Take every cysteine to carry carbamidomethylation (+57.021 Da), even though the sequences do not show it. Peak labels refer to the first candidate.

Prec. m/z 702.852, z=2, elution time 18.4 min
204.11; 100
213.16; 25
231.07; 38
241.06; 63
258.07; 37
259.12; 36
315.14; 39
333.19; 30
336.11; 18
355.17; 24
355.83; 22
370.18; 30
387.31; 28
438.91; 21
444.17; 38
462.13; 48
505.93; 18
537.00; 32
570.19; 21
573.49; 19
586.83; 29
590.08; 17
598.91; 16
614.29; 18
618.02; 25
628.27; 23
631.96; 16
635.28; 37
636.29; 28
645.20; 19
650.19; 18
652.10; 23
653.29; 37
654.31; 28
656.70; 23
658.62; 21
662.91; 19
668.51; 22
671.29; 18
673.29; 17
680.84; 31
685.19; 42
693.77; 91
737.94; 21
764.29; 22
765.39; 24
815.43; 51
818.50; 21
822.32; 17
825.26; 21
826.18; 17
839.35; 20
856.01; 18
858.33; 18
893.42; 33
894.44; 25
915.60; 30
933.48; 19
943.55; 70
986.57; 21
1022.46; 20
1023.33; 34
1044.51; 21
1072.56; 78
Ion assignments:
204.11  y(2) +GK
333.19  y(3) +E
462.13  y(4) +E
590.08  y(5) +Q
818.50  y(7) +DL
258.07  b(2) +TR
387.31  b(3) +E
815.43  b(7)
943.55  b(8) +Q
1072.56  b(9) +E
537.00  b(9)++
241.06  b(2)-NH3
370.18  b(3)-NH3
570.19  b(5)-NH3
693.77  precursor-H2O++
Assignment: TREVTDLQEEGK - 0.99
Explained intensity: 38% | Bonds covered: 7 of 11 | Source protein: Beta-parvin (Parvb, Q9ES46) | Protein positions: 36-47 | Observed mass: 1403.689 Da

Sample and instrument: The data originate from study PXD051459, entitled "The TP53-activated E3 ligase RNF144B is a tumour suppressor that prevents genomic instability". Biological source: Mus musculus. Digest: trypsin. These are HCD spectra acquired on Orbitrap Eclipse. Fragment masses are of low resolution, good to about 0.5 m/z.